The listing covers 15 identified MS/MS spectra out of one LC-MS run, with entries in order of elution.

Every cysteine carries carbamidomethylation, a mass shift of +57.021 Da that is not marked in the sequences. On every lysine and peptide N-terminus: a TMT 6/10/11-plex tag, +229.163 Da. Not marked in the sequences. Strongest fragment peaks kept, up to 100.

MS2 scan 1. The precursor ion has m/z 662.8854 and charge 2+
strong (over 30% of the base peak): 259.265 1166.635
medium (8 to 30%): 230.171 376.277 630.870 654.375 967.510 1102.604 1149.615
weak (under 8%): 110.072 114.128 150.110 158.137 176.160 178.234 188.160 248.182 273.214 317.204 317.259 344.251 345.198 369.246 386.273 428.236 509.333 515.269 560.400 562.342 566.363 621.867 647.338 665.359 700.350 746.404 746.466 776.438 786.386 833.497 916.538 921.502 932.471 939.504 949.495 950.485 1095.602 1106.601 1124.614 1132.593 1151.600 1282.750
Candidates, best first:
#1 RYDVGEK 90%
Theoretical neutral mass: 1323.7552 Da | Cleavages seen: 4 of 6
Assignments: whole tag at 230.171; y1 at 376.277; b1 at 386.273; y3 at 562.342; b3-NH3 at 647.338; prec-NH3++ at 654.375; b4-NH3 at 746.404; y5 at 776.438; a6 at 921.502; b6-NH3 at 932.471; y6 at 939.504; b6 at 949.495

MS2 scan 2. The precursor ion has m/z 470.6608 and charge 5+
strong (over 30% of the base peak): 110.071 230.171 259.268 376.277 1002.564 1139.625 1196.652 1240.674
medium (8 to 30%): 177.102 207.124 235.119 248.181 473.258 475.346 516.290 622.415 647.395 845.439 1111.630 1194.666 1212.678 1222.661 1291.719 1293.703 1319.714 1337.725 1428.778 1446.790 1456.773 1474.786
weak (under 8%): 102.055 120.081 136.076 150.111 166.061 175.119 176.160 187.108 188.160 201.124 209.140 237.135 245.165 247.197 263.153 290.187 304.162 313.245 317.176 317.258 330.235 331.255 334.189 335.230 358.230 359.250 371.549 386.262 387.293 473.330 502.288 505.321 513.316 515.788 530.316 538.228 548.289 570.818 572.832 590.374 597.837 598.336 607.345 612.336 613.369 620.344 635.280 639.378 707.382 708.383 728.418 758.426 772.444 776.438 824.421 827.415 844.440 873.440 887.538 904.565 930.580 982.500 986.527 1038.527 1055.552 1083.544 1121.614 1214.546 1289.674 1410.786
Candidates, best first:
#1 QDGKDHTPHVEGDVK 99%
Theoretical neutral mass: 2348.2693 Da | Cleavages seen: 14 of 14
Assignments: imm. E at 102.055; imm. H at 110.071; int PH-CO at 207.124; int HV-CO at 209.140; whole tag at 230.171; int PH at 235.119; int HV at 237.135; a1 at 330.235; int PHV at 334.189; b1 at 358.230; y1-NH3 at 359.250; y1 at 376.277; b2 at 473.258; y2 at 475.346; a3 at 502.288; int DGK at 530.316; y3 at 590.374; y12+++ at 607.345; int PHVEGD at 635.280; y4 at 647.395; y5-H2O at 758.426; y5 at 776.438; b4 at 887.538; b5 at 1002.564; a6 at 1111.630; b6-H2O at 1121.614; b6 at 1139.625; a7 at 1212.678; b7-H2O at 1222.661; b7 at 1240.674; b8-H2O at 1319.714; b8 at 1337.725; a9 at 1446.790; b9-H2O at 1456.773; b9 at 1474.786

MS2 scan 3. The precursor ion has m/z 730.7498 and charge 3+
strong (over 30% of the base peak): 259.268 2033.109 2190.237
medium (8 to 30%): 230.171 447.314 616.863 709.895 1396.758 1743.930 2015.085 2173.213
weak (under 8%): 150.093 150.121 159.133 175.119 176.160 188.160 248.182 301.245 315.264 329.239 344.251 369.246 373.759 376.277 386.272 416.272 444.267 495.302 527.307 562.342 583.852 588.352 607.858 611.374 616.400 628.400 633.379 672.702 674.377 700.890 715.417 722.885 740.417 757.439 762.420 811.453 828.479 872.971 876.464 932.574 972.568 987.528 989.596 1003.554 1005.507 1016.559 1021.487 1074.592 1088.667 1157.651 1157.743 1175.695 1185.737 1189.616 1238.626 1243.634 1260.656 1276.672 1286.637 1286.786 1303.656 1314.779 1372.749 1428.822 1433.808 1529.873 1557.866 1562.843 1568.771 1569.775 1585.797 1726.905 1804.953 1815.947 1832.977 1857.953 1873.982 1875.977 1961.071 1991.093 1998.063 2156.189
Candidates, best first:
#1 RLEEAKENEADAK 90%
Theoretical neutral mass: 2189.2260 Da | Cleavages seen: 11 of 12
Assignments: whole tag at 230.171; y1 at 376.277; b1 at 386.272; y2 at 447.314; y3 at 562.342; b3-NH3 at 611.374; b3 at 628.400; y4 at 633.379; b4-NH3 at 740.417; b4 at 757.439; y5 at 762.420; b5-NH3 at 811.453; b5 at 828.479; y6 at 876.464; y7 at 1005.507; a6 at 1157.743; b6 at 1185.737; a7 at 1286.786; b7 at 1314.779; b8 at 1428.822; y9 at 1433.808; a9 at 1529.873; b9 at 1557.866; y10 at 1562.843; b11-NH3 at 1726.905; b11 at 1743.930; prec at 2190.237

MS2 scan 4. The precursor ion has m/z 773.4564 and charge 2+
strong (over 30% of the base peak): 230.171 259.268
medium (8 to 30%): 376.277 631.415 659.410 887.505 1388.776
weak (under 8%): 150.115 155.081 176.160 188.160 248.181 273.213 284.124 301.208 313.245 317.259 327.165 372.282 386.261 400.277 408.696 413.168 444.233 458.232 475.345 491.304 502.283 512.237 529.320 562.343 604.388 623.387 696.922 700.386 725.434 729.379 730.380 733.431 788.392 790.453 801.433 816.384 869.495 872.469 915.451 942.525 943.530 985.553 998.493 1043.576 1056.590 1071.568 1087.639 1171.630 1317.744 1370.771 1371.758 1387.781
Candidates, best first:
#1 AVEGNTALANK 90%
Theoretical neutral mass: 1544.8928 Da | Cleavages seen: 9 of 10
Assignments: whole tag at 230.171; a1 at 273.213; b1 at 301.208; a2 at 372.282; y1 at 376.277; b2 at 400.277; b3 at 529.320; b5 at 700.386; b6 at 801.433; b7 at 872.469; b8 at 985.553; b9 at 1056.590

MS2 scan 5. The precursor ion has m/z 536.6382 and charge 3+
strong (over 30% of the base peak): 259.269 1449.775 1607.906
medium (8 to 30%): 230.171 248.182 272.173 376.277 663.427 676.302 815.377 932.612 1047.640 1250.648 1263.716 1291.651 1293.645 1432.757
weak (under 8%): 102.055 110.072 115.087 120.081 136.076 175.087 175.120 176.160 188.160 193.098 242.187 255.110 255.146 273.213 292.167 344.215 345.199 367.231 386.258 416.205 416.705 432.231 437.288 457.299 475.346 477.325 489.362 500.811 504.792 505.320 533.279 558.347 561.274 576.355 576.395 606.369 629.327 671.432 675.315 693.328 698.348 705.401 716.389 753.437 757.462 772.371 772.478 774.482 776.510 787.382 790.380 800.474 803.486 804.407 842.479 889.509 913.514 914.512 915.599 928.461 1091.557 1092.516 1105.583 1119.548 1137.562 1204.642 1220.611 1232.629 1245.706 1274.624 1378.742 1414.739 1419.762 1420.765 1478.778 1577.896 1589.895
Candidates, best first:
#1 DSEDRLSSLK 99%
Theoretical neutral mass: 1606.8932 Da | Cleavages seen: 9 of 9
Assignments: imm. E at 102.055; whole tag at 230.171; b1 at 345.199; y1 at 376.277; b5++ at 416.705; b2 at 432.231; y2 at 489.362; a3 at 533.279; b3 at 561.274; y3 at 576.395; y4 at 663.427; b4 at 676.302; y5 at 776.510; b5-NH3 at 815.377; b6-NH3 at 928.461; y6 at 932.612; y7 at 1047.640; a8 at 1091.557; b8 at 1119.548; a9 at 1204.642; b9 at 1232.629; y9-H2O at 1245.706; y9 at 1263.716; prec at 1607.906

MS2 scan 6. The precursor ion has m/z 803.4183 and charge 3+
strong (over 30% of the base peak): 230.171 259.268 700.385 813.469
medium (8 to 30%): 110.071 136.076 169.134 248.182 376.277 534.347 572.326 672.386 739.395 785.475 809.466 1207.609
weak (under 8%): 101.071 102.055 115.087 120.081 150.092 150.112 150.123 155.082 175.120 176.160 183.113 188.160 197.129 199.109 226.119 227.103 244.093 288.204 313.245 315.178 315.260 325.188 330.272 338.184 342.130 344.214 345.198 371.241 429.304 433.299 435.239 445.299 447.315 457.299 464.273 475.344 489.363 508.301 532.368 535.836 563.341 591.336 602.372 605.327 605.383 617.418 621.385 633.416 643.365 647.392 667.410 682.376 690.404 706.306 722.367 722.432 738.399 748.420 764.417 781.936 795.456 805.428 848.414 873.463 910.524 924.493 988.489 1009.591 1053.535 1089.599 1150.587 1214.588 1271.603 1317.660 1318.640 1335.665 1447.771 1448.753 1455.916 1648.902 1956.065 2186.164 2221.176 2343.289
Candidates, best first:
#1 NLDAGLPVQGPEDSTLHM(ox)IR 99%
Theoretical neutral mass: 2407.2368 Da | Cleavages seen: 15 of 19
Assignments: imm. Q at 101.071; imm. E at 102.055; imm. H at 110.071; y1 at 175.120; whole tag at 230.171; int DAG at 244.093; y2 at 288.204; int PVQ at 325.188; int PED at 342.130; b1 at 344.214; y3-CH4SO at 371.241; a2 at 429.304; y3 at 435.239; b2 at 457.299; y4-CH4SO at 508.301; b3 at 572.326; y5-CH4SO at 621.385; b4 at 643.365; a5 at 672.386; b5-H2O at 682.376; b5 at 700.385; y6-CH4SO at 722.432; a6 at 785.475; b6-H2O at 795.456; y7-CH4SO at 809.466; b6 at 813.469; y7 at 873.463; b7 at 910.524; y8-CH4SO at 924.493; y8 at 988.489; b8 at 1009.591; y9-CH4SO at 1053.535; y10-CH4SO at 1150.587; y11-CH4SO at 1207.609; y10 at 1214.588; y11 at 1271.603; y12-CH4SO at 1335.665

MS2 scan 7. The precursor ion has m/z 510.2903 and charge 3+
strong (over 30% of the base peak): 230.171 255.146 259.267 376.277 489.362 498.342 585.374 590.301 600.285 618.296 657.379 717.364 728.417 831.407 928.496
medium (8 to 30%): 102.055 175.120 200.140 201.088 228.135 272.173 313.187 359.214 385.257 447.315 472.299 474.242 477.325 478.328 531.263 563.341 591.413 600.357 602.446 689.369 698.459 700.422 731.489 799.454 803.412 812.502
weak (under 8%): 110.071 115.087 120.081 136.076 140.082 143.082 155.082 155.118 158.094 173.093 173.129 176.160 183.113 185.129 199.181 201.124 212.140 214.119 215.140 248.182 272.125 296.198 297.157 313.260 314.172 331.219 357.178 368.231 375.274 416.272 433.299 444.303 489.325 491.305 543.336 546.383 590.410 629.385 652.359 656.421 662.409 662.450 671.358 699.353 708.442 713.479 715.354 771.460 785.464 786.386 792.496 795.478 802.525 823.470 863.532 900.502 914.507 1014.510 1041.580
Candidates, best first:
#1 EDGSVNLSLLPR 99%
Theoretical neutral mass: 1527.8460 Da | Cleavages seen: 11 of 11
Assignments: imm. E at 102.055; y1-NH3 at 158.094; y1 at 175.120; whole tag at 230.171; y2-NH3 at 255.146; y2 at 272.173; a1 at 331.219; b1 at 359.214; y3-NH3 at 368.231; y3 at 385.257; b2 at 474.242; y4 at 498.342; b3 at 531.263; y5 at 585.374; a4 at 590.301; b4-H2O at 600.285; b4 at 618.296; a5 at 689.369; y6 at 698.459; b5-H2O at 699.353; b5 at 717.364; y7-NH3 at 795.478; a6 at 803.412; y7 at 812.502; b6 at 831.407

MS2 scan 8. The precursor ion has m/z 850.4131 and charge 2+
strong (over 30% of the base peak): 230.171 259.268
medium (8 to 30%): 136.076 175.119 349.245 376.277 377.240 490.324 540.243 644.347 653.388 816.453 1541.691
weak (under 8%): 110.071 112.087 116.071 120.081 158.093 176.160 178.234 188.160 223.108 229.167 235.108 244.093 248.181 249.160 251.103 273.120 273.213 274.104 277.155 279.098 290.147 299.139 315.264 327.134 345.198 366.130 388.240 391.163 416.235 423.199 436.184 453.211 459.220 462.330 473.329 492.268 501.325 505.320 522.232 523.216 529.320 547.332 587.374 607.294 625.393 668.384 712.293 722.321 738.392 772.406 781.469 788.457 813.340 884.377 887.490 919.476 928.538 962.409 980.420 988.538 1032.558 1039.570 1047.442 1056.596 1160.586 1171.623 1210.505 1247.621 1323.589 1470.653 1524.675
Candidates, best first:
#1 FIYYATGDSYDR 99%
Theoretical neutral mass: 1698.8092 Da | Cleavages seen: 10 of 11
Assignments: imm. R-NH3 at 112.087; imm. F at 120.081; imm. Y at 136.076; y1-NH3 at 158.093; y1 at 175.119; whole tag at 230.171; y2-NH3 at 273.120; int TGD at 274.104; y2 at 290.147; a1 at 349.245; int DSY at 366.130; b1 at 377.240; y3-NH3 at 436.184; y3 at 453.211; a2 at 462.330; b2 at 490.324; y4-H2O at 522.232; y4-NH3 at 523.216; y4 at 540.243; a3 at 625.393; b3 at 653.388; y6 at 712.293; a4 at 788.457; y7 at 813.340; b4 at 816.453; y8 at 884.377; b5 at 887.490; b6 at 988.538; y9 at 1047.442; b8 at 1160.586; y10 at 1210.505; b9 at 1247.621; y11 at 1323.589

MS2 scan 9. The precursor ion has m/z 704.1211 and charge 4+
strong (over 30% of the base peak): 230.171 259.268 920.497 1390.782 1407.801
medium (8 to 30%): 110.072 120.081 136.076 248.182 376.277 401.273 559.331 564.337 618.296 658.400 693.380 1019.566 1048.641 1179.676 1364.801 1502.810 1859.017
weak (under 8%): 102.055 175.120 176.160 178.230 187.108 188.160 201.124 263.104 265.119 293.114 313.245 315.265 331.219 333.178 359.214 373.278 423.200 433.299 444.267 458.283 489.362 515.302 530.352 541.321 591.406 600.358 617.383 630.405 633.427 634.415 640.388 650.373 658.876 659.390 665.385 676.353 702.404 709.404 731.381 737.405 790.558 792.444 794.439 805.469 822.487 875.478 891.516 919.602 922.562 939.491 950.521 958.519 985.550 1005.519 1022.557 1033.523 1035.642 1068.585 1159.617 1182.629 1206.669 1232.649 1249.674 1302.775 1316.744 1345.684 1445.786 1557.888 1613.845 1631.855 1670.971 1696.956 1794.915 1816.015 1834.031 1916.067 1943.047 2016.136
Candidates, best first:
#1 EVTVFDVYEGEHMEEGKK 99%
Theoretical neutral mass: 2812.4562 Da | Cleavages seen: 16 of 17
Assignments: imm. E at 102.055; imm. H at 110.072; imm. F at 120.081; imm. Y at 136.076; whole tag at 230.171; a1 at 331.219; b1 at 359.214; y1 at 376.277; b2 at 458.283; b3-H2O at 541.321; b3 at 559.331; a4 at 630.405; b4-H2O at 640.388; b4 at 658.400; y7++ at 658.876; y3 at 790.558; b5 at 805.469; y4 at 919.602; b6 at 920.497; b7 at 1019.566; y5 at 1048.641; y6 at 1179.676; b8 at 1182.629; y7 at 1316.744; y8 at 1445.786; y9 at 1502.810; y10-H2O at 1613.845; y10 at 1631.855; y11 at 1794.915

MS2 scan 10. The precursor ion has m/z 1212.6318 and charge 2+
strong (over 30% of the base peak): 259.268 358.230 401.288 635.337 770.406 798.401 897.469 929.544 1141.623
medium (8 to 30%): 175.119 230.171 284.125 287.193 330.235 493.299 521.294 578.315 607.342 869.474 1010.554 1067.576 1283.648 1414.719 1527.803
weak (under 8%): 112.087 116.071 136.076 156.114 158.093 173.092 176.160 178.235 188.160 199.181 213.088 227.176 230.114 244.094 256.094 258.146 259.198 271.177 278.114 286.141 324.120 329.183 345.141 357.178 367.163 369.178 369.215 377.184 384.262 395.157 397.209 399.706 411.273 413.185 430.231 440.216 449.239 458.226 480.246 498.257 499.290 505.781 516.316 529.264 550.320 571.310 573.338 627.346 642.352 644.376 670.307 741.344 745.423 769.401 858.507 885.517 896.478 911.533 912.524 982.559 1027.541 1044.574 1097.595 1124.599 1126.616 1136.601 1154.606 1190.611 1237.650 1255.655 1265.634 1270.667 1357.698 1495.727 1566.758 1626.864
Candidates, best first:
#1 GAYGGYVLGSEPDAITAGDIIR 99%
Theoretical neutral mass: 2423.2535 Da | Cleavages seen: 20 of 21
Assignments: imm. R-NH3 at 112.087; imm. Y at 136.076; y1-NH3 at 158.093; int TA at 173.092; y1 at 175.119; int II-CO at 199.181; int PD at 213.088; int II at 227.176; int TAG at 230.114; whole tag at 230.171; int AGD at 244.094; int LGS at 258.146; a1 at 259.198; y2-NH3 at 271.177; int YGG at 278.114; int PDA at 284.125; int GDI at 286.141; b1 at 287.193; a2 at 330.235; int TAGD at 345.141; int AGDI at 357.178; b2 at 358.230; int GGYV at 377.184; y3-NH3 at 384.262; int PDAI at 397.209; y3 at 401.288; a3 at 493.299; int PDAIT at 498.257; y4-NH3 at 499.290; y4 at 516.316; b3 at 521.294; a4 at 550.320; y11++ at 571.310; y5 at 573.338; b4 at 578.315; a5 at 607.342; y6-NH3 at 627.346; b5 at 635.337; y6 at 644.376; y7 at 745.423; a6 at 770.406; b6 at 798.401; y8 at 858.507; a7 at 869.474; b7 at 897.469; y9-H2O at 911.533; y9-NH3 at 912.524; y9 at 929.544; a8 at 982.559; b8 at 1010.554; y10-NH3 at 1027.541; y10 at 1044.574; b9 at 1067.576; y11-NH3 at 1124.599; a10 at 1126.616; b10-H2O at 1136.601; y11 at 1141.623; b10 at 1154.606; a11 at 1255.655; b11-H2O at 1265.634; y12 at 1270.667; b11 at 1283.648; y13 at 1357.698; y14 at 1414.719; b13 at 1495.727; y15 at 1527.803; b14 at 1566.758; y16 at 1626.864

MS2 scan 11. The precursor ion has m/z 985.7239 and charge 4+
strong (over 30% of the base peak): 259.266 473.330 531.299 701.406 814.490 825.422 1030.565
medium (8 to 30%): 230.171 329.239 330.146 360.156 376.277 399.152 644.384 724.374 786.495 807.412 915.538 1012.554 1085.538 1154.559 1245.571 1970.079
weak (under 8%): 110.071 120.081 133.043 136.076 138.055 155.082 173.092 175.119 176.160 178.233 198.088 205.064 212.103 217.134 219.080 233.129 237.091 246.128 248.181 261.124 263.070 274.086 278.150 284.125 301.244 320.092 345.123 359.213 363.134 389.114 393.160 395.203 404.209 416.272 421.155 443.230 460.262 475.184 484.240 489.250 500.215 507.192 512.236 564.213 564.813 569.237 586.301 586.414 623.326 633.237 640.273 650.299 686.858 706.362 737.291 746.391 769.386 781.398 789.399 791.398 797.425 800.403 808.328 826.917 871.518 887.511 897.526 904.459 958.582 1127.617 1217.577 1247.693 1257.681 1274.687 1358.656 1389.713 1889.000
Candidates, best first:
#1 ETYTTPYCIIATGYYDHPNYM(ox)GVPGEDLPK 90%
Theoretical neutral mass: 3938.8789 Da | Cleavages seen: 12 of 29
Assignments: imm. H at 110.071; imm. C(cam) at 133.043; imm. Y at 136.076; whole tag at 230.171; int PGE at 284.125; b1 at 359.213; y1 at 376.277; int PGED at 399.152; int PYC at 421.155; b2 at 460.262; y2 at 473.330; int PGEDL at 512.236; y3 at 586.414; b3 at 623.326; b4-H2O at 706.362; b4 at 724.374; a5 at 797.425; b5-H2O at 807.412; b5 at 825.422; y6 at 887.511; b6-H2O at 904.459; b7 at 1085.538; a8 at 1217.577; b8 at 1245.571; b9 at 1358.656

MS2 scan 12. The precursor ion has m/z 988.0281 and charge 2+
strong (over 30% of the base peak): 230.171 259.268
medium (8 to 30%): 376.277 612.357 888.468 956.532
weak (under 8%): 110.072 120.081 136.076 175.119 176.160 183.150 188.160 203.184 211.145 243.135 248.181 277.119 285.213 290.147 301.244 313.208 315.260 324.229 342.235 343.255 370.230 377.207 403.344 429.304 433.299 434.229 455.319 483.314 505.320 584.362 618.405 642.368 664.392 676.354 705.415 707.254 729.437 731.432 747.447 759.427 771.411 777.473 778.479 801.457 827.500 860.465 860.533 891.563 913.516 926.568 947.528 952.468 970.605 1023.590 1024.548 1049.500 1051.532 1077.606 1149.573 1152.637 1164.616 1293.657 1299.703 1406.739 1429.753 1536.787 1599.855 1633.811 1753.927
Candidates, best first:
#1 M(ox)GIEFEYLELEK 90%
Theoretical neutral mass: 1974.0426 Da | Cleavages seen: 10 of 11
Assignments: imm. F at 120.081; imm. Y at 136.076; whole tag at 230.171; b2-CH4SO at 370.230; y1 at 376.277; b1 at 377.207; b2 at 434.229; b3-CH4SO at 483.314; y2 at 505.320; b4-CH4SO at 612.357; y3 at 618.405; b4 at 676.354; y4-H2O at 729.437; y4 at 747.447; b5-CH4SO at 759.427; y5 at 860.533; b6-CH4SO at 888.468; b6 at 952.468; y6 at 1023.590; b7-CH4SO at 1051.532; y7 at 1152.637; b8-CH4SO at 1164.616; b9-CH4SO at 1293.657; y8 at 1299.703; b10-CH4SO at 1406.739
Likely co-fragmented peptide: LPSDEYDVPLLITDR (2+, m/z 988.03): y1 at 175.119; y2 at 290.147; b4 at 642.368; b5 at 771.411; y7 at 827.500; y8 at 926.568; b7 at 1049.500

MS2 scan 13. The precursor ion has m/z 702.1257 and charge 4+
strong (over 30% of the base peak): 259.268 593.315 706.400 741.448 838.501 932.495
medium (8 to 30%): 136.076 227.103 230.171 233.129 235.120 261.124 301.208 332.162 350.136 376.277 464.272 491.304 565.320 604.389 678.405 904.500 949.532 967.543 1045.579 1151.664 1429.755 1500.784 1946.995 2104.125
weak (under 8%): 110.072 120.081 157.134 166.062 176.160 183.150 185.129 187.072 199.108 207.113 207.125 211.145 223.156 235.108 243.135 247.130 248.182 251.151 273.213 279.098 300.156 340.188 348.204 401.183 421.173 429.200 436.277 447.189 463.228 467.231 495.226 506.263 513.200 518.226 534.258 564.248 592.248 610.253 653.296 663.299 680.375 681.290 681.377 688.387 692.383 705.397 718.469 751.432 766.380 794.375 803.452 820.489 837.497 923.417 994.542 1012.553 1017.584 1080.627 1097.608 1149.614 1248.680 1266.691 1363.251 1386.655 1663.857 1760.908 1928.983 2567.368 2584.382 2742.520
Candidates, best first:
#1 AYELPELPYAYDALEPHIDK 99%
Theoretical neutral mass: 2804.4678 Da | Cleavages seen: 19 of 19
Assignments: imm. H at 110.072; imm. Y at 136.076; int AL-CO at 157.134; int LP-CO at 183.150; int AL at 185.129; int DA at 187.072; int PE-CO at 199.108; int YA-CO at 207.113; int PH-CO at 207.125; int LP at 211.145; int HI-CO at 223.156; int PE at 227.103; whole tag at 230.171; int PY-CO at 233.129; int YA at 235.108; int PH at 235.120; int EL at 243.135; int HI at 251.151; int PY at 261.124; a1 at 273.213; int YD at 279.098; int DAL at 300.156; b1 at 301.208; int PYA at 332.162; int ELP at 340.188; int PHI at 348.204; int AYD at 350.136; y1 at 376.277; int AYDA at 421.173; int DALE at 429.200; a2 at 436.277; int PHID at 463.228; b2 at 464.272; y2 at 491.304; int PYAY at 495.226; int YAYD at 513.200; a3 at 565.320; b3 at 593.315; y3 at 604.389; int PYAYD at 610.253; a4 at 678.405; int PYAYDA at 681.290; b4-H2O at 688.387; b4 at 706.400; y4 at 741.448; b5 at 803.452; y5-H2O at 820.489; y5 at 838.501; a6 at 904.500; b6 at 932.495; y6-H2O at 949.532; y6 at 967.543; a7 at 1017.584; b7 at 1045.579; y7 at 1080.627; y8 at 1151.664; y9-H2O at 1248.680; y9 at 1266.691; y10 at 1429.755; y11 at 1500.784; y12 at 1663.857; y13 at 1760.908

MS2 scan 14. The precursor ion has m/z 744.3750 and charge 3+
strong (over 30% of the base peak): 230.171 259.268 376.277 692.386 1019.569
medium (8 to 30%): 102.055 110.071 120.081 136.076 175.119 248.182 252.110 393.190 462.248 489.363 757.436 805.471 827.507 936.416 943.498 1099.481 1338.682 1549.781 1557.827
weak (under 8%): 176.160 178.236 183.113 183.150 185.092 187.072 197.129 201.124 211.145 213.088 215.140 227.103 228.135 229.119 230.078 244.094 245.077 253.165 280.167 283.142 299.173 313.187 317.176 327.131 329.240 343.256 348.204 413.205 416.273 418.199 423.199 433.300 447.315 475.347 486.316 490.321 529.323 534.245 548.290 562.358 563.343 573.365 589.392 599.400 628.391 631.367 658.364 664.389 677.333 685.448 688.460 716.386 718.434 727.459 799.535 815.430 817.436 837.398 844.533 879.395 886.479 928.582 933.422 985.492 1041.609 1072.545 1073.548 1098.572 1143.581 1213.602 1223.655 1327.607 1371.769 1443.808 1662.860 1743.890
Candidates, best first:
#1 VSFEIVDLYGSDEEMLR 99%
Theoretical neutral mass: 2230.1030 Da | Cleavages seen: 12 of 16
Assignments: imm. E at 102.055; imm. F at 120.081; imm. Y at 136.076; y1 at 175.119; whole tag at 230.171; b1 at 329.240; b2 at 416.273; y4 at 548.290; b3 at 563.343; a4 at 664.389; y5 at 677.333; b4 at 692.386; b5 at 805.471; y7 at 879.395; y8 at 936.416; b7 at 1019.569; y9 at 1099.481

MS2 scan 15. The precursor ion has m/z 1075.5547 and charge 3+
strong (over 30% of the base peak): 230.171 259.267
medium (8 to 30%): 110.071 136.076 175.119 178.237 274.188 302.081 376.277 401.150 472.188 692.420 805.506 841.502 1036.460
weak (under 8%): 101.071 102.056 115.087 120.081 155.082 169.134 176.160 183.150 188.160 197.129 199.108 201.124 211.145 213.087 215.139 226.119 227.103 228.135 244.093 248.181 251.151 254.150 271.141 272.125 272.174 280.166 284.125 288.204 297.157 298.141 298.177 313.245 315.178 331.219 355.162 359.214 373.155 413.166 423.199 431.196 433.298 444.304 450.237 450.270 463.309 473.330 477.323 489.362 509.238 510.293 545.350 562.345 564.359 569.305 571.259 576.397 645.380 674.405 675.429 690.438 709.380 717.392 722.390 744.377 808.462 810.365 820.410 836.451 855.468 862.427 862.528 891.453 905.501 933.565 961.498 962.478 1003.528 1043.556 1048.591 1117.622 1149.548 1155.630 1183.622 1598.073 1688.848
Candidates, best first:
#1 TITFIGANQM(ox)TLPVTLELPEEEYDVR 99%
Theoretical neutral mass: 3223.6525 Da | Cleavages seen: 13 of 25
Assignments: imm. Q at 101.071; imm. E at 102.056; imm. F at 120.081; imm. Y at 136.076; y1 at 175.119; whole tag at 230.171; y2 at 274.188; b1 at 331.219; b2 at 444.304; b3 at 545.350; b4-H2O at 674.405; b4 at 692.420; b5 at 805.506; y6 at 810.365; b6 at 862.528; b7 at 933.565; y8 at 1036.460; y9 at 1149.548; y14 at 1688.848

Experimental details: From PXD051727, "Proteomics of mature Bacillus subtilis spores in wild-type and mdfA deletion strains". The sample originates from Bacillus subtilis PY79. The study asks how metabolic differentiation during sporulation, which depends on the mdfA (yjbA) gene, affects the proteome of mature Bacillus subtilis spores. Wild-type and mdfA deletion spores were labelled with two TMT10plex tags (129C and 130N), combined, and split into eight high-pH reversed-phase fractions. Conditions of this sample: strain: PY79; material: mature spores; extract: high pH reversed-phase peptide fraction; fraction: 3. Protease: trypsin. The experiment used Orbitrap Fusion as its mass spectrometer.